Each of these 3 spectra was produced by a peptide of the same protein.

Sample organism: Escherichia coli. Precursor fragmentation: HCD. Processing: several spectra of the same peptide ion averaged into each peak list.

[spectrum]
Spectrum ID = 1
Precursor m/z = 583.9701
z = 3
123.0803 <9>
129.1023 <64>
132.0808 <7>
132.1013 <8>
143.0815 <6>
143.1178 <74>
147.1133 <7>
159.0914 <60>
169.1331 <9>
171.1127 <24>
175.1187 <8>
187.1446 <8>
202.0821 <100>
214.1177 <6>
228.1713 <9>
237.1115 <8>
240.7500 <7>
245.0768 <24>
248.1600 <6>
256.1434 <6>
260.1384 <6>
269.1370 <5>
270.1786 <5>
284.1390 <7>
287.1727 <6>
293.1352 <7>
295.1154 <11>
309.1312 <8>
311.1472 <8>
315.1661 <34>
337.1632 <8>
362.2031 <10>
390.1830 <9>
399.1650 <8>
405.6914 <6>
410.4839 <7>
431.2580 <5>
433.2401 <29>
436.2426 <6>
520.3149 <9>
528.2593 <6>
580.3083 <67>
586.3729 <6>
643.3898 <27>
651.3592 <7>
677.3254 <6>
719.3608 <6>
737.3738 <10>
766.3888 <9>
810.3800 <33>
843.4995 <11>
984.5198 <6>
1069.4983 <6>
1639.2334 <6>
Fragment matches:
147.1133  y1+
248.1600  y2+
362.2031  y3+
433.2401  y4+
580.3083  y5+
766.3888  y6+
1069.4983  y9+
171.1127  b2+
270.1786  b3+
984.5198  b9+
129.1023  y1-H2O+
143.1178  a2+
399.1650  internal-PWN[Deamidated]
159.0914  Imm-W
Putative peptide: GIVKPWN[Deamidated]STWFANTK (99%)

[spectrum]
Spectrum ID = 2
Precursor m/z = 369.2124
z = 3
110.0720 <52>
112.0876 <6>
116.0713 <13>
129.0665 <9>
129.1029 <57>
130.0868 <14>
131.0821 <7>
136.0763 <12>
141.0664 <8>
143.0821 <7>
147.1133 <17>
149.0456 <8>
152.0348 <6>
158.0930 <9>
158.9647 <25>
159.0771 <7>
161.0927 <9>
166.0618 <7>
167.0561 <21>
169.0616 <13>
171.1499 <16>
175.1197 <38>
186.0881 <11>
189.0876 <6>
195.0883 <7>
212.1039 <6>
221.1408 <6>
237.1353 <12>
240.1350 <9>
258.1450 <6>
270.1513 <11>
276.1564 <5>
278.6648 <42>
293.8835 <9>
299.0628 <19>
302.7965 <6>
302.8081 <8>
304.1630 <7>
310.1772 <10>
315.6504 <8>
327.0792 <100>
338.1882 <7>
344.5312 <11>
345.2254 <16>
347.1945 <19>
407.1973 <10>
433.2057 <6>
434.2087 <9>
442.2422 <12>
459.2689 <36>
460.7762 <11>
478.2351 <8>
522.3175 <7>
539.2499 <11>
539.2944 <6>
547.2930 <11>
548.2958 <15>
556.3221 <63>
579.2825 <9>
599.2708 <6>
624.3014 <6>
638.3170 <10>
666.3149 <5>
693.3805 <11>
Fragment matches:
175.1197  y1+
345.2254  y3+
459.2689  y4+
556.3221  y5+
278.6648  y5++
693.3805  y6+
347.1945  y6++
460.7762  y8++
186.0881  b2+
442.2422  y4-NH3+
539.2944  y5-NH3+
270.1513  y5-NH3++
169.0616  b2-NH3+
158.0930  a2+
110.0720  Imm-H
112.0876  Imm-R-NH3
Putative peptide: GQKVHPNGIR (99%)

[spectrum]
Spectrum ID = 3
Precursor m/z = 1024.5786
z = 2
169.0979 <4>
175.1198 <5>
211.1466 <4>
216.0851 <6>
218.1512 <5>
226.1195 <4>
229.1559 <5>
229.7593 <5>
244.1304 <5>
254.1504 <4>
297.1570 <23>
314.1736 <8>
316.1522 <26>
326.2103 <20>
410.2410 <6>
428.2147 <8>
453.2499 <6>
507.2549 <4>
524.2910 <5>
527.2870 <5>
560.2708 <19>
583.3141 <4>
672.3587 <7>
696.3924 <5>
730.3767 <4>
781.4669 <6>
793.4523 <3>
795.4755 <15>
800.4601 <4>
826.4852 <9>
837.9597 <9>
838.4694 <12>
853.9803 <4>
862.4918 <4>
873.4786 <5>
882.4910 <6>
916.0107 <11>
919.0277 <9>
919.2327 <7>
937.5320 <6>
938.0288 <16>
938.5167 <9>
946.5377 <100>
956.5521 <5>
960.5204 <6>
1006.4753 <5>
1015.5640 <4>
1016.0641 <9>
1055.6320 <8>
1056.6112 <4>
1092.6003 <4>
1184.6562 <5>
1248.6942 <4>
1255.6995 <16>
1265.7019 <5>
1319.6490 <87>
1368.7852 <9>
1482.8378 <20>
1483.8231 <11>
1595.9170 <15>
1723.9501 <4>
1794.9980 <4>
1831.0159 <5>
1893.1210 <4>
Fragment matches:
218.1512  y2+
672.3587  y6+
800.4601  y7+
956.5521  y8+
1055.6320  y9+
1184.6562  y10+
1255.6995  y11+
1368.7852  y12+
1482.8378  y13+
1595.9170  y14+
1723.9501  y15+
862.4918  y15++
1794.9980  y16+
946.5377  y17++
254.1504  b3+
453.2499  b5+
793.4523  b8+
1092.6003  b11+
1248.6942  b12+
1831.0159  b17+
916.0107  b17++
316.1522  y3-NH3+
853.9803  y15-NH3++
937.5320  y17-H2O++
938.0288  y17-NH3++
1015.5640  prec-H2O++
1016.0641  prec-NH3++
169.0979  internal-PA
297.1570  internal-PAQ
314.1736  internal-IAE
410.2410  internal-PAQI
428.2147  internal-NIAE
524.2910  internal-PAQIN
938.5167  y17-NH3++ isotope
1483.8231  y13+ isotope
Putative peptide: GVPAQINIAEVRKPELDAK (99%)

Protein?
Small ribosomal subunit protein uS3 (rpsC, P0A7V3).

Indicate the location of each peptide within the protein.
GQKVHPNGIR (2-11), GIVKPWNSTWFANTK (13-27), GVPAQINIAEVRKPELDAK (96-114).

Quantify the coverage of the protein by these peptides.
The peptides include 44 of the 233 residues of the protein (19%).